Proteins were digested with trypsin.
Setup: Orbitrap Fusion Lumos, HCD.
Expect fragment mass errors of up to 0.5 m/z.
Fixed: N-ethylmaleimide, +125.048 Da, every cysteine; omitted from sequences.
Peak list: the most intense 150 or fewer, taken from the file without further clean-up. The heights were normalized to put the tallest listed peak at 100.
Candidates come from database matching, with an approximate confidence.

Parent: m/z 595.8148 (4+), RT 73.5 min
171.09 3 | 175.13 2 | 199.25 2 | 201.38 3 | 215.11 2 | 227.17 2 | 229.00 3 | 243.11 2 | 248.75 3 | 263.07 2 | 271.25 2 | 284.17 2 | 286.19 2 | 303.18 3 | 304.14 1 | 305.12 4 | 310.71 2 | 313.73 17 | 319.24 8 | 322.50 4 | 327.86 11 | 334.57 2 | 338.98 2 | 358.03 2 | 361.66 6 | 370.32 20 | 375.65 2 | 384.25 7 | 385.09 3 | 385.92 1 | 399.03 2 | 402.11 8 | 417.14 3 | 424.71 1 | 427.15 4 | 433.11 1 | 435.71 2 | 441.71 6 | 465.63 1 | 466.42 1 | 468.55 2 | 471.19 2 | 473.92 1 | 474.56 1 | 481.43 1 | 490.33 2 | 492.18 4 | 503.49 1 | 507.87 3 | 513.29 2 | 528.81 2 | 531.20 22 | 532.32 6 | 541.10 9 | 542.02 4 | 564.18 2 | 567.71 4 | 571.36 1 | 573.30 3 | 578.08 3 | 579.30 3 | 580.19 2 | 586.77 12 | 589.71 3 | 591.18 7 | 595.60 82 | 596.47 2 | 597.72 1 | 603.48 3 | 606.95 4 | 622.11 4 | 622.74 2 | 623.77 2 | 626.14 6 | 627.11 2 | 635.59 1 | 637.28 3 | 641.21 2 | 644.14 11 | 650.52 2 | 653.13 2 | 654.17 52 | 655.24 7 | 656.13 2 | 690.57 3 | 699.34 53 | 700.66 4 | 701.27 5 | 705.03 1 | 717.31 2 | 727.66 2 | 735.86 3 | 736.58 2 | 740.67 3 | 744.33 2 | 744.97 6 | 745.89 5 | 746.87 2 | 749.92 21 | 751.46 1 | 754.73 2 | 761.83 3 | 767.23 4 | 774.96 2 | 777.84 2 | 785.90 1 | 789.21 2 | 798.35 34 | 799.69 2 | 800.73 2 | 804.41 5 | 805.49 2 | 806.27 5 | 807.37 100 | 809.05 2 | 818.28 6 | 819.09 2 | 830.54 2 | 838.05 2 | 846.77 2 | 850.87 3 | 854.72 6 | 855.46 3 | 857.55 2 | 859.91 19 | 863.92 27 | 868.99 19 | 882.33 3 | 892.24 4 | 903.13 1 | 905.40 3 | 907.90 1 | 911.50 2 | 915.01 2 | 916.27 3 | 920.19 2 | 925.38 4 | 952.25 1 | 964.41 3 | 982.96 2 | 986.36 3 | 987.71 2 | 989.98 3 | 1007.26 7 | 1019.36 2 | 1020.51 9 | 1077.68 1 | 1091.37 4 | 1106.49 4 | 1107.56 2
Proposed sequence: GNRVNIIDTPGHVDFTIEVQR (very strong)
Intensity explained: 48%; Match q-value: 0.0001; Stretches of unproven order: G1-V4, P10-H12, F15-T16, V19-R21
Annotation: 327.86: b3 or b6(2+), 402.11: y3, 427.15: b4, 531.20: y4, 532.32: y4 M+1, 541.10: b5, 542.02: b5 M+1, 644.14: y5, 654.17: b6, 655.24: b6 M+1, 699.34: y12(2+), 749.92: y13(2+), 767.23: b7, 798.35: y14-H2O(2+), 807.37: y14(2+), 859.91: b16-H2O(2+), 863.92: y15(2+), 868.99: b16(2+), 882.33: b8, 892.24: y7, 1007.26: y8, 1106.49: y9, 1107.56: y9 M+1